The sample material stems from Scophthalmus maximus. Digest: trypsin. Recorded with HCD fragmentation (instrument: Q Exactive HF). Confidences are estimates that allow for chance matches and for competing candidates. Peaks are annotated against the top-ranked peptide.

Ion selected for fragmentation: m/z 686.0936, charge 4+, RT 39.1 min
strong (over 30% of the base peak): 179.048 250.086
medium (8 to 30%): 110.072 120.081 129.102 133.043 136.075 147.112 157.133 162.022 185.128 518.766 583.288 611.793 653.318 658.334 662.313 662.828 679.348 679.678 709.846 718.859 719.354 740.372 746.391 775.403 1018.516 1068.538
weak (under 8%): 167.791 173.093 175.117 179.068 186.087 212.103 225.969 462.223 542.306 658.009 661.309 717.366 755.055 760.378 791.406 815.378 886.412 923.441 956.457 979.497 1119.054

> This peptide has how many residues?
It has 25 residues.

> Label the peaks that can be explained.
179.05 -> y1 +C(+57.02) | 250.09 -> y2 +A | 653.32 -> y12^2 | 709.85 -> y13^2 +L | 185.13 -> b2 +AL | 661.31 -> b6 | 760.38 -> b7 +V | 923.44 -> b8 +Y | 462.22 -> b8^2 | 518.77 -> b9^2 +L | 583.29 -> b10^2 +E | 611.79 -> b11^2 +G | 662.31 -> b12^2 +T | 718.86 -> b13^2 +L | 775.40 -> b14^2 +L | 1018.52 -> b18^2 | 679.35 -> b18^3 | 157.13 -> a2 | 173.09 -> int(TA) | 186.09 -> int(GQ) | 212.10 -> int(PN) | 110.07 -> imm H | 133.04 -> imm C(cam) | 136.08 -> imm Y | 679.68 -> b18^3 isotope | 719.35 -> b13^2 isotope

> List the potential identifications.
  ALSDHHVYLEGTLLKPNM(+15.99)VTAGQAC(+57.02) - highly likely, 95%

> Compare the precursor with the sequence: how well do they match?
The theoretical value, m/z 686.0901, yields a relative error of +5.1 ppm.

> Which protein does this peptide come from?
Fructose-bisphosphate aldolase (F2P81_007623, A0A6A4T4X9), residues 240 to 264; the same sequence is also encoded elsewhere (other genes: 2).